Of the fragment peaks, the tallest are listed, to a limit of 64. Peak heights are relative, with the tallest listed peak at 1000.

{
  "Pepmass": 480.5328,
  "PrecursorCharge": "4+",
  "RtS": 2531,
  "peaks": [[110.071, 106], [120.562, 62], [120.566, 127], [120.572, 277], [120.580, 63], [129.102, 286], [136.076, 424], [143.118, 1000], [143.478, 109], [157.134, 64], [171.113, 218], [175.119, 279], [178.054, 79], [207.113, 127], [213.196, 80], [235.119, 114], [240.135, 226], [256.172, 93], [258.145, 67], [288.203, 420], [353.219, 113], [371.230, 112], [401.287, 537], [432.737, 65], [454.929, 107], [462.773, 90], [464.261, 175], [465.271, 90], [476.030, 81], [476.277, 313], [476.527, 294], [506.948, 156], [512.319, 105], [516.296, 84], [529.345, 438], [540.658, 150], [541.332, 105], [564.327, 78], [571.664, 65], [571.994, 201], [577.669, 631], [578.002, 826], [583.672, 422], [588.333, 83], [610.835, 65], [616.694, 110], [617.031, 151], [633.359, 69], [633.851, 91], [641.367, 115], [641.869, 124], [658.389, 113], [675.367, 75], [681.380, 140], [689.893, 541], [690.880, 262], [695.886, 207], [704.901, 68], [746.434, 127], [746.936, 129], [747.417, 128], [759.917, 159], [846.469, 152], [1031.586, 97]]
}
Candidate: AVEKLPHLK(cam)STEQLLR (confidence 0.90)
PTMs: carbamidomethylation on K9
Theoretical neutral mass: 1918.1000 Da
Explained intensity: 63%
Protein: Chromosome condensation protein dpy-27 (dpy-27, P48996)
Species: Caenorhabditis elegans
Observed mass: 1918.102 Da
Order not fixed by the main ion series: H7-L8, S10-T11
Interpreted peaks: 110.071 (immonium H); 143.118 (a2); 171.113 (b2); 175.119 (y1); 235.119 (int PH); 240.135 (int EK-H2O); 258.145 (int EK); 288.203 (y2); 353.219 (int EKL-H2O); 371.230 (int EKL); 401.287 (y3); 462.773 (y15⁴⁺); 464.261 (b12³⁺); 476.030 (p-H2O⁴⁺); 476.277 (p-NH3⁴⁺); 476.527 (p-NH3⁴⁺ M+1); 506.948 (b13³⁺); 512.319 (y4-NH3); 516.296 (y8²⁺); 529.345 (y4); 540.658 (y13³⁺); 541.332 (b5); 564.327 (y9-NH3²⁺); 583.672 (y14³⁺); 616.694 (y15³⁺); 617.031 (y15³⁺ M+1); 641.367 (y10²⁺); 641.869 (y10²⁺ M+1); 658.389 (y5); 681.380 (y11-NH3²⁺); 689.893 (y11²⁺); 695.886 (b12²⁺); 746.434 (y12²⁺); 746.936 (y12²⁺ M+1); 759.917 (b13²⁺); 846.469 (y7); 1031.586 (y8)

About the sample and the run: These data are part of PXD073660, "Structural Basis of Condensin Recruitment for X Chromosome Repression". Source organism: Caenorhabditis elegans. Recombinant proteins cross-linked with 0.5 mM BS3, cross-linked bands excised from SDS-PAGE, in-gel trypsin digest; Vanquish Neo with 50 cm µPAC Neo column, 60 min gradient; Orbitrap Ascend DDA, stepped HCD. Sample details: treatment: BS3 cross-linking; dose: 0.5 mM BS3; extract: in-gel trypsin digest of cross-linked bands. The peptides come from proteins digested with trypsin. MS instrument: Orbitrap Ascend.